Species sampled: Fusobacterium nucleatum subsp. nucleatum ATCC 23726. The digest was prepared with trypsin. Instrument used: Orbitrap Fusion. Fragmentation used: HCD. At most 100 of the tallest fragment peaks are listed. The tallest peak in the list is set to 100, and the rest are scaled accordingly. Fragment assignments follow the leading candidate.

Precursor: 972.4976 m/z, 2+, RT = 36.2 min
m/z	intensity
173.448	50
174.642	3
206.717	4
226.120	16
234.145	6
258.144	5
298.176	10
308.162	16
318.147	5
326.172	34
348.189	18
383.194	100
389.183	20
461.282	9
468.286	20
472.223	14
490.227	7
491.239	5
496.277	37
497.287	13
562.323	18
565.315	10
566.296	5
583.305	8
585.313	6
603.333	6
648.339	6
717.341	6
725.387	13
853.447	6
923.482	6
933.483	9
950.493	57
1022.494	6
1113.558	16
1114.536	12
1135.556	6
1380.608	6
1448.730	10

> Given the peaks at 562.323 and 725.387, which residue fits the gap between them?
The difference is 163.064, which corresponds to tyrosine (Y), residue mass 163.063.

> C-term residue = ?
Lysine [K].

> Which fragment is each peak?
234.145 (y2 +SK), 348.189 (y3 +N), 562.323 (y5 +TI), 725.387 (y6 +Y), 853.447 (y7 +Q), 950.493 (y8 +P), 1113.558 (y9 +Y), 1448.730 (y12 +STF), 326.172 (b3 +[Gln->pyro-Glu]-QTI), 383.194 (b4 +G), 496.277 (b5 +L), 583.305 (b6 +S), 933.483 (y8-NH3), 308.162 (b3-H2O), 298.176 (a3), 468.286 (a5), 226.120 (internal PQ), 258.144 (internal GLS), 389.183 (internal YPQ)

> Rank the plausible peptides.
[Gln->pyro-Glu]-QTIGLSTFYPQYTINSK
Confidence in the match: highly likely

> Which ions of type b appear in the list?
b3, b4, b5 and b6.

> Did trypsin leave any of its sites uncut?
Count: 0.